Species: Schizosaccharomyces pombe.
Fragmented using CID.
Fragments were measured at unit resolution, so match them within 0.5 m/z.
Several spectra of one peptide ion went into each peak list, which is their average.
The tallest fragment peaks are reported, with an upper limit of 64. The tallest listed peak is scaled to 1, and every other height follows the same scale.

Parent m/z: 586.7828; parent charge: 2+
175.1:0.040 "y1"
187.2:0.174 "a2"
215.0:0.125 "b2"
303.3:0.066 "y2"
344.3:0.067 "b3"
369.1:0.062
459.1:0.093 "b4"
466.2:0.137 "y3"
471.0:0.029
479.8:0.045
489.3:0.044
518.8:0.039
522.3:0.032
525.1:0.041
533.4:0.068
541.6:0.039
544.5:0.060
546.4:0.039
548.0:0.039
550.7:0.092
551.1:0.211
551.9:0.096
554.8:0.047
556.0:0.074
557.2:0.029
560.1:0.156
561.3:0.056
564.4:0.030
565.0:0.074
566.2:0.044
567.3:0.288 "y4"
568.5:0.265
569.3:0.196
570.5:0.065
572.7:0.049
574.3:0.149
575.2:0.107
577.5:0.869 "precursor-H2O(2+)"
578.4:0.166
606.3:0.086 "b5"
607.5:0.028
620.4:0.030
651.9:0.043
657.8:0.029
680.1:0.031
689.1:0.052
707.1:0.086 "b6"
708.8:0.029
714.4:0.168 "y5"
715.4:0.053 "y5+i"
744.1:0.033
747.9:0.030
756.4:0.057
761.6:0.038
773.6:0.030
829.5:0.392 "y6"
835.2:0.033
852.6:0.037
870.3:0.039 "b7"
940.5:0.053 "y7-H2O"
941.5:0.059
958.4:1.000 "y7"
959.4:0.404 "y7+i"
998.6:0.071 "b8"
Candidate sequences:
1. TLEDFTYQR (prob. 99%)
PTMs: none
Molecular formula: C52H77N13O18
Calculated mass: 1171.5510 Da
Backbone bonds with an ion: 7 of 8
Protein's organism: Schizosaccharomyces pombe